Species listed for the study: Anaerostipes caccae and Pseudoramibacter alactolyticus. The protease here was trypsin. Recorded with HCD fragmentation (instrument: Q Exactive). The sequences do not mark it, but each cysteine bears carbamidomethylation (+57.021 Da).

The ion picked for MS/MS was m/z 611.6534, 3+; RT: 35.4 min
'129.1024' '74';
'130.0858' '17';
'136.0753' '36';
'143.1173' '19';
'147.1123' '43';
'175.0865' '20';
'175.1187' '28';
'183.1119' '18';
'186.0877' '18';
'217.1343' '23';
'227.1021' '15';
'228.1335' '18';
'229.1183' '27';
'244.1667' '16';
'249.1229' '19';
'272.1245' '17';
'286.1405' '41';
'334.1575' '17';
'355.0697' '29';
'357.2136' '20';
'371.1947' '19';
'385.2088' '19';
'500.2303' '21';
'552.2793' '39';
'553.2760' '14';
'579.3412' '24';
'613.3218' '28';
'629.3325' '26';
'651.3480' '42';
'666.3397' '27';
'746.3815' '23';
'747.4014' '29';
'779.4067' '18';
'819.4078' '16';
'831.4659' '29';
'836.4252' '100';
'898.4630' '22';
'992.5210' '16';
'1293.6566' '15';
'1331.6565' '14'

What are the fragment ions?
129.1024 [y1-H2O]; 130.0858 [y1-NH3]; 136.0753 [imm(Y)]; 143.1173 [a2]; 147.1123 [y1]; 186.0877 [internal GQ]; 228.1335 [internal QV]; 229.1183 [internal VE]; 272.1245 [internal GDV]; 286.1405 [b3]; 357.2136 [a4]; 371.1947 [internal GDVV]; 385.2088 [b4]; 552.2793 [y4]; 613.3218 [b6]; 651.3480 [y5]; 666.3397 [y12-H2O++]; 779.4067 [y6]; 819.4078 [y7-NH3]; 836.4252 [y7]; 898.4630 [b9]; 992.5210 [y9]; 1331.6565 [y12-H2O]

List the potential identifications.
1) IGDVVEVEGVGQVNQYK - 0.99

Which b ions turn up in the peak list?
b3, b4, b6 and b9.

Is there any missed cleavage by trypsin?
No.

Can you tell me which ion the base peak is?
The peak at m/z 836.4252 is y7: the last 7 residues (GQVNQYK), charge 1+.

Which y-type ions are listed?
y1, y4, y5, y6, y7 and y9.